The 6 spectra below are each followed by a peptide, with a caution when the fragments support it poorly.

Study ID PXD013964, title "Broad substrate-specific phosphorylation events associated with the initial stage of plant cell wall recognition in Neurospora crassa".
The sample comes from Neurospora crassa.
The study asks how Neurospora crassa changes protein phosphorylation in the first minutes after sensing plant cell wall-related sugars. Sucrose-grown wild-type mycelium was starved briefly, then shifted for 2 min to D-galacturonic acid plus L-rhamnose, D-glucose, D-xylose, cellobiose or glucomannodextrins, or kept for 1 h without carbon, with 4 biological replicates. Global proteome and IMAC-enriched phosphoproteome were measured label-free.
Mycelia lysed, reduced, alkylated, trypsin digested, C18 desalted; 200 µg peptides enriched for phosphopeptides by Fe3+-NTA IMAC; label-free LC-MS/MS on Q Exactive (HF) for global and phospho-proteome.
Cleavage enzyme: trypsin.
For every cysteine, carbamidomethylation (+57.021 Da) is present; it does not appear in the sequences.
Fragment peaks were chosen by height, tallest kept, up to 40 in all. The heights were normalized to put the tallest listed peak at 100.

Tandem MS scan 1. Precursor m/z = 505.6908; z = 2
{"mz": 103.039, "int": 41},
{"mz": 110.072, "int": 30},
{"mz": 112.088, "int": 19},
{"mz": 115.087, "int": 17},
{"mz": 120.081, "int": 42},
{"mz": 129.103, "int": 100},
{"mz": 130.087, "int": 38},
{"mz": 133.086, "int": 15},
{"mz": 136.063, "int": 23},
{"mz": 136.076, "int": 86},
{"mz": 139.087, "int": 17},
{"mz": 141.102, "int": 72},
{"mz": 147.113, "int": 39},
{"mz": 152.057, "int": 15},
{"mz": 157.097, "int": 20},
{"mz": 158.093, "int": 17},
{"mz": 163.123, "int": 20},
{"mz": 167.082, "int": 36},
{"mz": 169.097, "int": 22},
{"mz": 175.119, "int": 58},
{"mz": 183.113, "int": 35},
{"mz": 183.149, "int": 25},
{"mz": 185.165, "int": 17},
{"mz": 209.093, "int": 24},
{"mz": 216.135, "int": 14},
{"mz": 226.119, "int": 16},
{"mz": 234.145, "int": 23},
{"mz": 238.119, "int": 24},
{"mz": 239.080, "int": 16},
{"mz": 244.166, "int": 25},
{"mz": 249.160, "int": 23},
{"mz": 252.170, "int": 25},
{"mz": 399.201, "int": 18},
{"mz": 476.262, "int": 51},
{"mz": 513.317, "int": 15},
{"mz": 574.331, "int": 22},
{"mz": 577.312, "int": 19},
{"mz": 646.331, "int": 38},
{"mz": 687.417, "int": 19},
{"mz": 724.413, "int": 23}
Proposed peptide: S[Phospho]VS[Phospho]TPFGR
Probability: 0.85
Other possibilities: S[Phospho]VST[Phospho]PFGR [0.10]
The doubt is over which residue is modified.
Precursor error: -0.1 ppm
Observed mass: 1009.367 Da
Order not fixed by the main ion series: S1-S3, P5-G7
What each peak is (first sequence):
112.088,immonium R-NH3
120.081,immonium F
158.093,y1-NH3
169.097,b2-H3PO4
175.119,y1
239.080,a2
476.262,y4
577.312,y5
646.331,y6-H3PO4

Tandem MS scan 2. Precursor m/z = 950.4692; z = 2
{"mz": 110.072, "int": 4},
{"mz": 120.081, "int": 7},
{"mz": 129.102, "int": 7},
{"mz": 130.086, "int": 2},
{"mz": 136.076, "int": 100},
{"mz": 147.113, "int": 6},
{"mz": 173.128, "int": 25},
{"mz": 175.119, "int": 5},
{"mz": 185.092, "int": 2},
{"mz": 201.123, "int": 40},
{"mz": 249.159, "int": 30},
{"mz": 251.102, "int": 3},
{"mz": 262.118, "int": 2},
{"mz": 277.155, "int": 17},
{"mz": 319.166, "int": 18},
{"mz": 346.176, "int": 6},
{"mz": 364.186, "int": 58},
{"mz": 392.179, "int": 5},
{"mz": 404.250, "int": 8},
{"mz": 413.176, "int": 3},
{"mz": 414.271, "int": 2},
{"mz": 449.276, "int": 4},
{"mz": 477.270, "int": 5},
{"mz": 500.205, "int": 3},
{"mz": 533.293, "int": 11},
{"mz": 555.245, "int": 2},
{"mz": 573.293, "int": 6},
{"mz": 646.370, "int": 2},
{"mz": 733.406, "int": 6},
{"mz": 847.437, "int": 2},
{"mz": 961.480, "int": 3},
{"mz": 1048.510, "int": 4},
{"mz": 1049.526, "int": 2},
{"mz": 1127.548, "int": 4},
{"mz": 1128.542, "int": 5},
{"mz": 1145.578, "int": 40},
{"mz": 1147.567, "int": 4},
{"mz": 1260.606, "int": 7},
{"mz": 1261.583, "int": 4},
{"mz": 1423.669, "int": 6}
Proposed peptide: SLYIYDPSNNSIEGSIK
Probability: 0.99
Other possibilities: nothing close
Precursor error: -1.2 ppm
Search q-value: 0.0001
Observed mass: 1898.924 Da
Order not fixed by the main ion series: S1-L2, P7-N10, G14-I16
What each peak is:
129.102,y1-H2O
130.086,y1-NH3
136.076,immonium Y
147.113,y1
173.128,a2
185.092,int(PS)
201.123,b2
249.159,int(LY-CO)
277.155,int(LY)
346.176,b3-H2O
364.186,b3
392.179,int(IYD)
404.250,y4
413.176,int(PSNN)
449.276,a4
477.270,b4
533.293,y5
555.245,int(YIYD)
573.293,y11 2+
646.370,y6
733.406,y7
1128.542,y11-NH3
1145.578,y11
1260.606,y12
1423.669,y13

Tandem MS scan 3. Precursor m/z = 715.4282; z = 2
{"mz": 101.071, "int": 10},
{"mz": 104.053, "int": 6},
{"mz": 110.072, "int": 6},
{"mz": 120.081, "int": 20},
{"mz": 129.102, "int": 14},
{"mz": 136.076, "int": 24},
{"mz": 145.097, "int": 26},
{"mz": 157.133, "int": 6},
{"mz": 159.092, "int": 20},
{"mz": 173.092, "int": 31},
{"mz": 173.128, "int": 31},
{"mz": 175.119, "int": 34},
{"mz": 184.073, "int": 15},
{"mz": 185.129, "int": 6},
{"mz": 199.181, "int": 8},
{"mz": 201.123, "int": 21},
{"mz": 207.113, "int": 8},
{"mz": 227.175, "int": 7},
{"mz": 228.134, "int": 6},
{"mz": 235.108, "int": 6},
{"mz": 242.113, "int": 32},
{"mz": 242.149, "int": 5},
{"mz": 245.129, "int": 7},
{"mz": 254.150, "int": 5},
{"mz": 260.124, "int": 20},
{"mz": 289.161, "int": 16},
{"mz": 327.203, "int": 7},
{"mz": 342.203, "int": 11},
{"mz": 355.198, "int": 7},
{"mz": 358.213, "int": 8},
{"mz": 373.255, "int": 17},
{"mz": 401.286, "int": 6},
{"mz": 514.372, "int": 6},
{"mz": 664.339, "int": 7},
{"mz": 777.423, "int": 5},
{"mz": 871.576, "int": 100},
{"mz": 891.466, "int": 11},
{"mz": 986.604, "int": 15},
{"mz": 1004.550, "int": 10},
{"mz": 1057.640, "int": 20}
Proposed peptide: TASIADPFLLLIR
Probability: 0.99
Other possibilities: nothing close
Precursor error: +5.4 ppm
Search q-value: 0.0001
Observed mass: 1428.842 Da
Order not fixed by the main ion series: T1-A2, P7-L9
What each peak is:
120.081,immonium F
145.097,a2
157.133,int(IA-CO)
173.092,b2
173.128,int(SI-CO)
175.119,y1
185.129,int(IA)
199.181,int(LL-CO)
201.123,int(SI)
227.175,int(LL)
242.113,b3-H2O
245.129,int(PF)
260.124,b3
355.198,b4-H2O
358.213,int(PFL)
401.286,y3
514.372,y4
871.576,y7
986.604,y8
1057.640,y9

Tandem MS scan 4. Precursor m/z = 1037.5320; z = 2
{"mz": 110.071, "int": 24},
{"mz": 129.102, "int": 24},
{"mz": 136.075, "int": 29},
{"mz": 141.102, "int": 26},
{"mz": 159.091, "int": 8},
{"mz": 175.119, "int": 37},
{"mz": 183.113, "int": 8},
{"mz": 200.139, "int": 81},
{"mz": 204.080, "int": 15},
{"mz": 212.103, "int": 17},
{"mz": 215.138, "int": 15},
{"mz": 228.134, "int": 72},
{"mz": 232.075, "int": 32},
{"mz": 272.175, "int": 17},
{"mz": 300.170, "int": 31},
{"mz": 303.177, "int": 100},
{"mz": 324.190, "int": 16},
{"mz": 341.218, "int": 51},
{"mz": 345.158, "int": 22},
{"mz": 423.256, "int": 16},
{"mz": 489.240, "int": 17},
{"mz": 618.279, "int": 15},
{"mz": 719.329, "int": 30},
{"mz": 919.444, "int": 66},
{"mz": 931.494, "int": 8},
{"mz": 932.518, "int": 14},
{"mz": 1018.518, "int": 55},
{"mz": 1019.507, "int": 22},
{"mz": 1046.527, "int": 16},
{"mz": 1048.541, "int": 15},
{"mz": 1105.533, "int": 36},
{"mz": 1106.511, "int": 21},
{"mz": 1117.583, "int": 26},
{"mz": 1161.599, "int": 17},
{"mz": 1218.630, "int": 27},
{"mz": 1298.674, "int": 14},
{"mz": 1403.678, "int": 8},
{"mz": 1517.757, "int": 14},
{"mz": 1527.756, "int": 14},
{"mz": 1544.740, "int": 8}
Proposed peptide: NLITDNGQTVVSLTEADQR
Probability: 0.90
Other possibilities: nothing close
Precursor error: +7.5 ppm
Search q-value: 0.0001
Observed mass: 2073.049 Da
Order not fixed by the main ion series: N1-L2, T4-D5, N6-Q8, S12-L13, A16-D17
What each peak is:
175.119,y1
200.139,a2
215.138,int(IT)
228.134,b2
303.177,y2
324.190,b3-NH3
341.218,b3
489.240,y4
618.279,y5
719.329,y6
919.444,y8
1018.518,y9
1117.583,y10
1218.630,y11
1517.757,y14

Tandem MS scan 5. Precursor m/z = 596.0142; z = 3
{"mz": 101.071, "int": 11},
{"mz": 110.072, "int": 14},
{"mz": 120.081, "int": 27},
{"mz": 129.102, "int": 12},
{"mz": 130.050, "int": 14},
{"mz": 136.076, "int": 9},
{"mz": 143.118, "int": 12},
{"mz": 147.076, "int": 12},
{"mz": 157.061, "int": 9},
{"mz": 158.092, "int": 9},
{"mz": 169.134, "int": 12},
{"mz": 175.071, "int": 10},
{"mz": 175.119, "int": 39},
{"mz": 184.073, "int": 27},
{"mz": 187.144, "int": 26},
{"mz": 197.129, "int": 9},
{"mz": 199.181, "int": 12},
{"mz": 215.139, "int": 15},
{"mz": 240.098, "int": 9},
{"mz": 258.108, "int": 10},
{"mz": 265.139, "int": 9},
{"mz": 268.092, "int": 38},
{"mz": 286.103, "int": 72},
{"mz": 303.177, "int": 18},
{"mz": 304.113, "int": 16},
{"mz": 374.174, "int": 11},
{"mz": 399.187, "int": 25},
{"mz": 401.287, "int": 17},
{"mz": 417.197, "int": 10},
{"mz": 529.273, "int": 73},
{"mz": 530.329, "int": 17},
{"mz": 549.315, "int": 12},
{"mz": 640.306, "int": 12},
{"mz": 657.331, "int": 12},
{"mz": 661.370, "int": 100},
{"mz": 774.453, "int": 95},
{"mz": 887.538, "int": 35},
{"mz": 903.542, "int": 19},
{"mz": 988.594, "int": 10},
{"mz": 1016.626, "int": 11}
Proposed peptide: GQILHIIAGLLQPEAGR
Probability: 0.90
Other possibilities: nothing close
Precursor error: -3.0 ppm
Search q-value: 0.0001
Observed mass: 1785.021 Da
Order not fixed by the main ion series: G1-H5, I6-G9, P13-E14, A15-G16
What each peak is:
101.071,immonium Q
110.072,immonium H
158.092,a2
175.119,y1
240.098,int(EAG-H2O)
258.108,int(EAG)
265.139,y5 2+
303.177,y3
529.273,y5
549.315,b5
640.306,y6-NH3
657.331,y6
903.542,b9
1016.626,b10

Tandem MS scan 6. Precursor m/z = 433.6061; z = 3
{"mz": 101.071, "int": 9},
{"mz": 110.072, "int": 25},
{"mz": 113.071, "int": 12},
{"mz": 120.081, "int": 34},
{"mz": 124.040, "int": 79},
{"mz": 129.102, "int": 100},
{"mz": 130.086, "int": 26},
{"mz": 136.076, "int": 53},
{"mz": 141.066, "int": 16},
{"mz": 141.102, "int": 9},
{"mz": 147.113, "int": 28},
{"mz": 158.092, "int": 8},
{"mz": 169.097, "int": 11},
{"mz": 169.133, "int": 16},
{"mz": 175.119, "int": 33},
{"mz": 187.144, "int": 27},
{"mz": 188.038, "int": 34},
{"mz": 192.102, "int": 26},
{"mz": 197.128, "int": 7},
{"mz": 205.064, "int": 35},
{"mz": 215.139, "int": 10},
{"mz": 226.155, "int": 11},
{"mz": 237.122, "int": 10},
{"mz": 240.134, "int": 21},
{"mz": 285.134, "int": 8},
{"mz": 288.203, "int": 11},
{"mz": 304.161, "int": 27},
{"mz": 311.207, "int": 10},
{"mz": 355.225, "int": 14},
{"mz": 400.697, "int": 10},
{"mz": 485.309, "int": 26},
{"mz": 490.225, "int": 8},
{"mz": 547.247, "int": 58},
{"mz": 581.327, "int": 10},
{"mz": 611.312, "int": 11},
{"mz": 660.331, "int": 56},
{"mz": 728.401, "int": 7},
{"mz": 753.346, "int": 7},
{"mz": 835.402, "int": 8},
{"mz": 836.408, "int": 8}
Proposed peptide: KTIETLKPAAVK
Probability: 0.60
Other possibilities: nothing close
Observed mass: 1297.796 Da
What each peak is:
129.102,y1-H2O
130.086,y1-NH3
147.113,y1
485.309,y5